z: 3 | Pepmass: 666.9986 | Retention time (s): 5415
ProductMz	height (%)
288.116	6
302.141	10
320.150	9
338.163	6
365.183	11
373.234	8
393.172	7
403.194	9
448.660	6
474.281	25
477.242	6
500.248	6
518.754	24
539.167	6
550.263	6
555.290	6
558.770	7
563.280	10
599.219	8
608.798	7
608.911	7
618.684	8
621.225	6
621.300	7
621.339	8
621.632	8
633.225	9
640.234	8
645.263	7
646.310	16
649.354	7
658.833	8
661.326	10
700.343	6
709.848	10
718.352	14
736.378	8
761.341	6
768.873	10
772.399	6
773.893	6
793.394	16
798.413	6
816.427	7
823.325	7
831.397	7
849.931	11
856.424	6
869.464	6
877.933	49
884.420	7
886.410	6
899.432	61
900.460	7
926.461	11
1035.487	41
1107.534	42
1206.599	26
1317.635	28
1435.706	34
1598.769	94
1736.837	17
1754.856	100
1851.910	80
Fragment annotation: 474.281 is y3 +WIR | 736.378 is y5 +FD | 899.432 is y6 +Y | 518.754 is y7²⁺ +H | 1107.534 is y8 +A | 1206.599 is y9 +V | 1435.706 is y11 +TQ | 718.352 is y11²⁺ | 1598.769 is y12 +Y | 1754.856 is y14 +GV | 877.933 is y14²⁺ | 1851.910 is y15 +P | 926.461 is y15²⁺ | 793.394 is b7 | 1317.635 is y10-NH3 | 658.833 is y10-H2O²⁺ | 709.848 is y11-NH3²⁺ | 1736.837 is y14-H2O | 661.326 is precursor-NH3³⁺
Potential peptides:
1. FPGVYTQVAHYFDWIR (confidence 99%)
Molecular formula: C98H131N23O23 | Monoisotopic mass: 1997.9788 Da | Backbone bonds with an ion: 10 of 15

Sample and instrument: The digesting enzyme was trypsin. Measurements were performed with timsTOF Pro as the instrument.